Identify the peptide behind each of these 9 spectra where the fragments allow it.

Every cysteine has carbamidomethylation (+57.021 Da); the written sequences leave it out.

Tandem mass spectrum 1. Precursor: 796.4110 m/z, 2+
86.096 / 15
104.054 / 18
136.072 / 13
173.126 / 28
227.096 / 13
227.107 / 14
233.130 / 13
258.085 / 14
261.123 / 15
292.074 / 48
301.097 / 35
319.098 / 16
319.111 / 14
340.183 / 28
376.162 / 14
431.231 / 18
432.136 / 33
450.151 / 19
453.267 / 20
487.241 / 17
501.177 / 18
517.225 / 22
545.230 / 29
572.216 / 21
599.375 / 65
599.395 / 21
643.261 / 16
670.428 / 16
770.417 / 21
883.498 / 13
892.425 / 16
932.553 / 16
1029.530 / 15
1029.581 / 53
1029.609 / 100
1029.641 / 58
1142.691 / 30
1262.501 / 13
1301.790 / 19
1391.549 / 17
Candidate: MCGTLPYVAPELLK (very likely)
Peak assignments:
86.096 / 15 imm. L/I
104.054 / 18 imm. M
136.072 / 13 none
173.126 / 28 none
227.096 / 13 none
227.107 / 14 none
233.130 / 13 none
258.085 / 14 none
261.123 / 15 none
292.074 / 48 none
301.097 / 35 internal CGT-18
319.098 / 16 none
319.111 / 14 internal CGT
340.183 / 28 none
376.162 / 14 none
431.231 / 18 internal PYVA
432.136 / 33 b4-18
450.151 / 19 b4
453.267 / 20 none
487.241 / 17 none
501.177 / 18 none
517.225 / 22 none
545.230 / 29 b5-18
572.216 / 21 none
599.375 / 65 y5
599.395 / 21 none
643.261 / 16 none
670.428 / 16 none
770.417 / 21 none
883.498 / 13 none
892.425 / 16 none
932.553 / 16 y8
1029.530 / 15 none
1029.581 / 53 none
1029.609 / 100 y9
1029.641 / 58 none
1142.691 / 30 y10
1262.501 / 13 none
1301.790 / 19 none
1391.549 / 17 none

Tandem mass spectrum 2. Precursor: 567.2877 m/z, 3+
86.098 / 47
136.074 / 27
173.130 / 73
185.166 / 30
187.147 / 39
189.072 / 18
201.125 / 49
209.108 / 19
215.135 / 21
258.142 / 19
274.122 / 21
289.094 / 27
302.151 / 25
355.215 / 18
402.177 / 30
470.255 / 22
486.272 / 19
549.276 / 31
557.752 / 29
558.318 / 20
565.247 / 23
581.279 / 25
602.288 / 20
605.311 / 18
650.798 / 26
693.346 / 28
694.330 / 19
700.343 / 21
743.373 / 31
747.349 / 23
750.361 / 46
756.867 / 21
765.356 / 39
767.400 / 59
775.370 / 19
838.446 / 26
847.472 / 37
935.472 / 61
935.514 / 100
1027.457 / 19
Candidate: SILCQYPASLPDAHK (very likely)
Peak assignments:
86.098 / 47 imm. L/I
136.074 / 27 imm. Y
173.130 / 73 a2
185.166 / 30 none
187.147 / 39 none
189.072 / 18 none
201.125 / 49 b2
209.108 / 19 none
215.135 / 21 none
258.142 / 19 none
274.122 / 21 none
289.094 / 27 none
302.151 / 25 none
355.215 / 18 y3
402.177 / 30 internal LCQ
470.255 / 22 none
486.272 / 19 none
549.276 / 31 y5-18
557.752 / 29 none
558.318 / 20 none
565.247 / 23 none
581.279 / 25 none
602.288 / 20 b5
605.311 / 18 none
650.798 / 26 none
693.346 / 28 none
694.330 / 19 none
700.343 / 21 none
743.373 / 31 none
747.349 / 23 b6-18
750.361 / 46 y13^2+
756.867 / 21 none
765.356 / 39 b6
767.400 / 59 y7
775.370 / 19 none
838.446 / 26 y8
847.472 / 37 none
935.472 / 61 y9
935.514 / 100 none
1027.457 / 19 none

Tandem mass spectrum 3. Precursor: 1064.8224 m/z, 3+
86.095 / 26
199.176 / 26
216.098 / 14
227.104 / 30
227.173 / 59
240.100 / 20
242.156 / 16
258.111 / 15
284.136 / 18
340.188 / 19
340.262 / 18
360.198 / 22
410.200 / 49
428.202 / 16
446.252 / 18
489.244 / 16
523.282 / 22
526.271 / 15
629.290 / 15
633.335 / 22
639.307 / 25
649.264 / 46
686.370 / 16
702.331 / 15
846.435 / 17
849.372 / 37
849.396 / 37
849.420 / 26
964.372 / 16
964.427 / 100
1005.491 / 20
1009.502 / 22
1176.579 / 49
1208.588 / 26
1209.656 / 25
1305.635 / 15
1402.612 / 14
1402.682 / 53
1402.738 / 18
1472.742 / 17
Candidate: EQVALYVDLDDVAEDDPELVDSICENAR (very likely)
Peak assignments:
86.095 / 26 imm. L/I
199.176 / 26 none
216.098 / 14 none
227.104 / 30 internal PE
227.173 / 59 none
240.100 / 20 b2-18
242.156 / 16 none
258.111 / 15 b2
284.136 / 18 none
340.188 / 19 internal PEL
340.262 / 18 none
360.198 / 22 y3
410.200 / 49 b4-18
428.202 / 16 none
446.252 / 18 none
489.244 / 16 y4
523.282 / 22 b5-18
526.271 / 15 none
629.290 / 15 none
633.335 / 22 none
639.307 / 25 none
649.264 / 46 y5
686.370 / 16 b6-18
702.331 / 15 none
846.435 / 17 none
849.372 / 37 none
849.396 / 37 y7
849.420 / 26 none
964.372 / 16 none
964.427 / 100 y8
1005.491 / 20 none
1009.502 / 22 none
1176.579 / 49 y10
1208.588 / 26 none
1209.656 / 25 none
1305.635 / 15 y11
1402.612 / 14 none
1402.682 / 53 y12
1402.738 / 18 none
1472.742 / 17 none

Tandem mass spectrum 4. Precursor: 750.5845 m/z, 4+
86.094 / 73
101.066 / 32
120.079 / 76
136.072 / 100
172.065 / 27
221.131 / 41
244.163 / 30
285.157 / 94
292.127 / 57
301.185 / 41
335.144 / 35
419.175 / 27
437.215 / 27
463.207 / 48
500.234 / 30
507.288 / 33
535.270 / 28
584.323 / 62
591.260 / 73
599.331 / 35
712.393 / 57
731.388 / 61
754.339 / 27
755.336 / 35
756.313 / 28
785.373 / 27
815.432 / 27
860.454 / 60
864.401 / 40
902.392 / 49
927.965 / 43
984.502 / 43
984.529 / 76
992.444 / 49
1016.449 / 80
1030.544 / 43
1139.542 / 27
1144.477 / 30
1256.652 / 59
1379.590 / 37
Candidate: YQLDNQDNPSYIGLSFQDFYQQCR (very likely)
Peak assignments:
86.094 / 73 imm. L/I
101.066 / 32 none
120.079 / 76 imm. F
136.072 / 100 imm. Y
172.065 / 27 none
221.131 / 41 none
244.163 / 30 none
285.157 / 94 none
292.127 / 57 b2
301.185 / 41 none
335.144 / 35 y2
419.175 / 27 none
437.215 / 27 none
463.207 / 48 y3
500.234 / 30 none
507.288 / 33 none
535.270 / 28 none
584.323 / 62 none
591.260 / 73 y4
599.331 / 35 none
712.393 / 57 none
731.388 / 61 none
754.339 / 27 y5
755.336 / 35 none
756.313 / 28 none
785.373 / 27 none
815.432 / 27 none
860.454 / 60 none
864.401 / 40 none
902.392 / 49 none
927.965 / 43 none
984.502 / 43 none
984.529 / 76 none
992.444 / 49 none
1016.449 / 80 none
1030.544 / 43 none
1139.542 / 27 none
1144.477 / 30 y8
1256.652 / 59 none
1379.590 / 37 none

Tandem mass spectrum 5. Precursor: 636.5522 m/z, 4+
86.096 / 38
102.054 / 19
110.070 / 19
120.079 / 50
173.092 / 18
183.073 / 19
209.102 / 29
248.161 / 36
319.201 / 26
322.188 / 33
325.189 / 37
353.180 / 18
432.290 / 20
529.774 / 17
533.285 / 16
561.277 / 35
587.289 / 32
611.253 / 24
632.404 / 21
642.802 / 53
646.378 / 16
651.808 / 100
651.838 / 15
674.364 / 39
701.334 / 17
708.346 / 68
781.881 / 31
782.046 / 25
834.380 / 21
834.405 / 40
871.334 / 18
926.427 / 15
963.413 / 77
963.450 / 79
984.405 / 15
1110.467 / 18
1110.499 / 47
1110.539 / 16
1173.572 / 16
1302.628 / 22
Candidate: EAGLAHLCEFIEDCEHTVLATK (near certain)
Peak assignments:
86.096 / 38 imm. L/I
102.054 / 19 a1
110.070 / 19 imm. H
120.079 / 50 imm. F
173.092 / 18 a2
183.073 / 19 none
209.102 / 29 none
248.161 / 36 y2
319.201 / 26 y3
322.188 / 33 none
325.189 / 37 none
353.180 / 18 b4-18
432.290 / 20 y4
529.774 / 17 y9^2+
533.285 / 16 none
561.277 / 35 b6-18
587.289 / 32 y10^2+
611.253 / 24 none
632.404 / 21 y6
642.802 / 53 y11-18^2+
646.378 / 16 none
651.808 / 100 y11^2+
651.838 / 15 none
674.364 / 39 b7-18
701.334 / 17 y17^3+
708.346 / 68 y12^2+
781.881 / 31 y13^2+
782.046 / 25 none
834.380 / 21 none
834.405 / 40 b8-18
871.334 / 18 none
926.427 / 15 y15^2+
963.413 / 77 none
963.450 / 79 b9-18
984.405 / 15 none
1110.467 / 18 none
1110.499 / 47 b10-18
1110.539 / 16 none
1173.572 / 16 y10
1302.628 / 22 y11

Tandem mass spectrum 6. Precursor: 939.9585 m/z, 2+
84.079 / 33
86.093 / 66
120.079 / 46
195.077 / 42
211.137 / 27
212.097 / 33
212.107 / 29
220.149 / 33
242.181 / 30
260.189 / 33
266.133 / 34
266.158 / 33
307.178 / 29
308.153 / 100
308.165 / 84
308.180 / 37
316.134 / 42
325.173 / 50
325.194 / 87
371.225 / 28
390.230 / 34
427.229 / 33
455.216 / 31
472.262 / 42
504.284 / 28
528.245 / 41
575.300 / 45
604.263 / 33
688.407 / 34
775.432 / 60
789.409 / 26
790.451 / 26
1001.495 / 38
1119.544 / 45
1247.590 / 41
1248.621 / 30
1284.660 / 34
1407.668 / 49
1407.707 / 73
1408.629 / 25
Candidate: NPLFCGAENTSLWELK (toss-up)
Peak assignments:
84.079 / 33 imm. K-17
86.093 / 66 imm. L/I
120.079 / 46 imm. F
195.077 / 42 b2-17
211.137 / 27 none
212.097 / 33 none
212.107 / 29 none
220.149 / 33 none
242.181 / 30 none
260.189 / 33 none
266.133 / 34 none
266.158 / 33 none
307.178 / 29 b3-18
308.153 / 100 none
308.165 / 84 b3-17
308.180 / 37 none
316.134 / 42 none
325.173 / 50 none
325.194 / 87 none
371.225 / 28 y3-18
390.230 / 34 none
427.229 / 33 none
455.216 / 31 none
472.262 / 42 b4
504.284 / 28 none
528.245 / 41 none
575.300 / 45 none
604.263 / 33 none
688.407 / 34 y5
775.432 / 60 y6
789.409 / 26 none
790.451 / 26 none
1001.495 / 38 none
1119.544 / 45 none
1247.590 / 41 none
1248.621 / 30 none
1284.660 / 34 none
1407.668 / 49 y12
1407.707 / 73 none
1408.629 / 25 none

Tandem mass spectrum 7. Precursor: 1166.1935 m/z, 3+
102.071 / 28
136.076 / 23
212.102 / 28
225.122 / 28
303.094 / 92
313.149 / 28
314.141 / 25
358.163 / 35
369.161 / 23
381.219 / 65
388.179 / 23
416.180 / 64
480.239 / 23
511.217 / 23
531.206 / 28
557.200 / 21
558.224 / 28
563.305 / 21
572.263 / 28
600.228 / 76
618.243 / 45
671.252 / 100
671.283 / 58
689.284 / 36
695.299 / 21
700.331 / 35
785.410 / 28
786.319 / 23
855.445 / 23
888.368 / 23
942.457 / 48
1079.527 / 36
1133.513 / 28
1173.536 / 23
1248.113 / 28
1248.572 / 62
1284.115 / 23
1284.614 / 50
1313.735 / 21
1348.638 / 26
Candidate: [+42.0106]-MELDSALEAPSQEDSNLSEELSHSAFGQAFSK (very likely)
Peak assignments:
102.071 / 28 none
136.076 / 23 none
212.102 / 28 none
225.122 / 28 none
303.094 / 92 none
313.149 / 28 internal PSQ
314.141 / 25 none
358.163 / 35 internal ELD
369.161 / 23 none
381.219 / 65 y3
388.179 / 23 none
416.180 / 64 b3
480.239 / 23 none
511.217 / 23 none
531.206 / 28 b4
557.200 / 21 none
558.224 / 28 none
563.305 / 21 none
572.263 / 28 none
600.228 / 76 b5-18
618.243 / 45 b5
671.252 / 100 none
671.283 / 58 b6-18
689.284 / 36 b6
695.299 / 21 none
700.331 / 35 none
785.410 / 28 none
786.319 / 23 none
855.445 / 23 y8
888.368 / 23 none
942.457 / 48 y9
1079.527 / 36 y10
1133.513 / 28 none
1173.536 / 23 none
1248.113 / 28 none
1248.572 / 62 none
1284.115 / 23 none
1284.614 / 50 none
1313.735 / 21 none
1348.638 / 26 none

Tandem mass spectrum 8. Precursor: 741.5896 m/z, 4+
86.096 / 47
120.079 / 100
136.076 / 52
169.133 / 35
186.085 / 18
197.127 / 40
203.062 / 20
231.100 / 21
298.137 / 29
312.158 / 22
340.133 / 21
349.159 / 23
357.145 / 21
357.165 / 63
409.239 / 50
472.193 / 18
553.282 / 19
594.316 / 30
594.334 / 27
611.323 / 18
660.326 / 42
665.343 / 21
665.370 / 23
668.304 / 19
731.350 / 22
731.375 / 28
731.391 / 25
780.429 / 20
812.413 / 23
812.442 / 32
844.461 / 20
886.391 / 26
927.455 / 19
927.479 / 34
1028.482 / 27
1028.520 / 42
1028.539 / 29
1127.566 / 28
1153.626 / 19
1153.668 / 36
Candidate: DSLPVCPVDASGCFTTEVTDFAGQYVK (very likely)
Peak assignments:
86.096 / 47 imm. L/I
120.079 / 100 imm. F
136.076 / 52 imm. Y
169.133 / 35 none
186.085 / 18 none
197.127 / 40 none
203.062 / 20 b2
231.100 / 21 none
298.137 / 29 b3-18
312.158 / 22 none
340.133 / 21 none
349.159 / 23 none
357.145 / 21 none
357.165 / 63 none
409.239 / 50 y3
472.193 / 18 none
553.282 / 19 internal PVCPV
594.316 / 30 y5
594.334 / 27 none
611.323 / 18 none
660.326 / 42 none
665.343 / 21 none
665.370 / 23 y6
668.304 / 19 internal PVCPVD
731.350 / 22 none
731.375 / 28 none
731.391 / 25 none
780.429 / 20 none
812.413 / 23 none
812.442 / 32 y7
844.461 / 20 none
886.391 / 26 none
927.455 / 19 y8
927.479 / 34 none
1028.482 / 27 none
1028.520 / 42 y9
1028.539 / 29 none
1127.566 / 28 y10
1153.626 / 19 none
1153.668 / 36 none

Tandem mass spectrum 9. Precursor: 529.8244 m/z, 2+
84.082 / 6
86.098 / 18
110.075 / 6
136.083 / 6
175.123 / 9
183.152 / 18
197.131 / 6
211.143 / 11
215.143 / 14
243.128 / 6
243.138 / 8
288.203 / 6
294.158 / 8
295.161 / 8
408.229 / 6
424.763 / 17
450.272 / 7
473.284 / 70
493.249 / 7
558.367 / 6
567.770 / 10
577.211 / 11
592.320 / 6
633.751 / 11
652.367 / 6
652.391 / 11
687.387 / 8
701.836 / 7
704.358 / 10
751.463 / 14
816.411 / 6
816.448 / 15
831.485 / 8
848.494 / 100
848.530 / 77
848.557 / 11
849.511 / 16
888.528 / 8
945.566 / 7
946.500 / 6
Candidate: LPPVNLIHR (near certain)
Peak assignments:
84.082 / 6 none
86.098 / 18 imm. L/I
110.075 / 6 none
136.083 / 6 none
175.123 / 9 none
183.152 / 18 a2
197.131 / 6 none
211.143 / 11 b2
215.143 / 14 none
243.128 / 6 none
243.138 / 8 none
288.203 / 6 none
294.158 / 8 none
295.161 / 8 none
408.229 / 6 y3-17
424.763 / 17 y7^2+
450.272 / 7 none
473.284 / 70 y8^2+
493.249 / 7 none
558.367 / 6 none
567.770 / 10 none
577.211 / 11 none
592.320 / 6 none
633.751 / 11 none
652.367 / 6 none
652.391 / 11 y5
687.387 / 8 none
701.836 / 7 none
704.358 / 10 none
751.463 / 14 y6
816.411 / 6 none
816.448 / 15 none
831.485 / 8 y7-17
848.494 / 100 y7
848.530 / 77 none
848.557 / 11 none
849.511 / 16 none
888.528 / 8 none
945.566 / 7 y8
946.500 / 6 none

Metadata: Taxonomy: Homo sapiens. Shotgun proteome profiling of a human induced pluripotent stem cell line using a long monolithic silica C18 column without prefractionation. Replicate injections were measured to build a protein database; no experimental comparison is designed. The enzyme used for digestion was trypsin. Spectra were acquired on TripleTOF 5600.